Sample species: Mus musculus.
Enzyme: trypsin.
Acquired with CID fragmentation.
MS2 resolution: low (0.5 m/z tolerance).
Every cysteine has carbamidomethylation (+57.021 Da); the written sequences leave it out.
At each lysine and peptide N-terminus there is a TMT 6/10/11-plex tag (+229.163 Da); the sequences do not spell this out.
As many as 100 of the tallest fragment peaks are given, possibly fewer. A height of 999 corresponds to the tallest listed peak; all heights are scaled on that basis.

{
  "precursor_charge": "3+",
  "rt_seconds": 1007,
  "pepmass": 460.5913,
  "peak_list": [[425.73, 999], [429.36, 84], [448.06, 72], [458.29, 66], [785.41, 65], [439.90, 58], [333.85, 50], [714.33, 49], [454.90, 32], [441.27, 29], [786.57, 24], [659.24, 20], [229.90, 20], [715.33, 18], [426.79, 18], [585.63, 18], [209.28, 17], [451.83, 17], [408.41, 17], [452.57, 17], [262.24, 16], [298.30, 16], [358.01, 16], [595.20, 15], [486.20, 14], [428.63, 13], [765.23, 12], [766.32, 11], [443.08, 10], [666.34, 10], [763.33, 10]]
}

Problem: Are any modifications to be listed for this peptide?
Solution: No modification to report.

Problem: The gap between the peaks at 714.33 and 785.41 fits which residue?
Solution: Measured gap 71.08 versus residue mass 71.04: a match to alanine (A).

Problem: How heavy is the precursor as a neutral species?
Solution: It comes to 1378.752 Da, via (m/z − 1.00728) × 3.

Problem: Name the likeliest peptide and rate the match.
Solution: QQVEAHPVSR - 0.99

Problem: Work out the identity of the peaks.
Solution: 333.85 = y6(2+) | 448.06 = y8(2+) | 714.33 = b4 | 785.41 = b5 | 441.27 = y4-NH3 | 454.90 = p-H2O(3+) | 715.33 = b4 isotope | 786.57 = b5 isotope

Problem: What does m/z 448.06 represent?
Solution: Assignment for m/z 448.06: y8(2+), i.e. the last 8 residues (VEAHPVSR), charge 2+.

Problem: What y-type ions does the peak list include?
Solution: y6 and y8.

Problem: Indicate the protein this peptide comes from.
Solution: Small integral membrane protein 19 (Smim19, Q80ZU4), residues 79 to 88.

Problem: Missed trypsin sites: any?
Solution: It has none.